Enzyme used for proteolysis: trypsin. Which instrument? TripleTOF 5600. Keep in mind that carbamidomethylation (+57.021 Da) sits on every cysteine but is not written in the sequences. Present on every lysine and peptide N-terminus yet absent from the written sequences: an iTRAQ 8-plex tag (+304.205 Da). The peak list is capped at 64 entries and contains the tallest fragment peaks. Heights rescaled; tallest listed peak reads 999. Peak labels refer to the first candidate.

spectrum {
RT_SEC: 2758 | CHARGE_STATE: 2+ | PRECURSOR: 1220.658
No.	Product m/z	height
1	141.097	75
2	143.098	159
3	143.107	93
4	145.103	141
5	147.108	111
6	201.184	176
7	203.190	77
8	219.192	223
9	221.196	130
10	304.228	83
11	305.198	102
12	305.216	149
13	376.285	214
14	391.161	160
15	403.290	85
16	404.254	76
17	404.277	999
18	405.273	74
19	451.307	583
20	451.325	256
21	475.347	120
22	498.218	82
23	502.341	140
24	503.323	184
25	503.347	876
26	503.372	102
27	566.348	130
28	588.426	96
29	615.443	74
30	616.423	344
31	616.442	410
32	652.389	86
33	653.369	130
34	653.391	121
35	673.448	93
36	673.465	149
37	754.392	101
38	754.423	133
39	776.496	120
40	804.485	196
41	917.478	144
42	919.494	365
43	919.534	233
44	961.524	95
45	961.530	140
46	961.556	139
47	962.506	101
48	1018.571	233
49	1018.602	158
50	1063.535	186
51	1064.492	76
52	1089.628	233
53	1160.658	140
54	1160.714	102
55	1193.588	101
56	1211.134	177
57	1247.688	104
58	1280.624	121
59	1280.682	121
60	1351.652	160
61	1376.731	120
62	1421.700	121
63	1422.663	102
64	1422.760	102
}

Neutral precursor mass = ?
Applying (m/z − 1.00728) × 2 yields 2439.301 Da.

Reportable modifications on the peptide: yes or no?
Modifications to report: none.

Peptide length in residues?
Residue count: 17.

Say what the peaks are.
376.285: a(1)
404.277: b(1)
451.325: y(1)
475.347: a(2)
503.347: b(2)
566.348: y(2)
588.426: a(3)
616.442: b(3)
653.369: y(3)
673.448: b(4)
754.423: y(4)
776.496: a(5)
804.485: b(5)
917.478: y(5)
919.534: b(6)
1018.602: b(7)
1089.628: b(8)
1160.658: b(9)
1193.588: y(7)
1247.688: b(10)
1280.624: y(8)
1351.652: y(9)
1376.731: b(11)

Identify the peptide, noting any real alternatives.
VVIGMDVAASEFYTSDK
Confidence in the match: 99%

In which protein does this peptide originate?
phosphopyruvate hydratase (Ahy_B06g082926, A0A444YP26), residues 245 to 261 (shared; other genes: 1).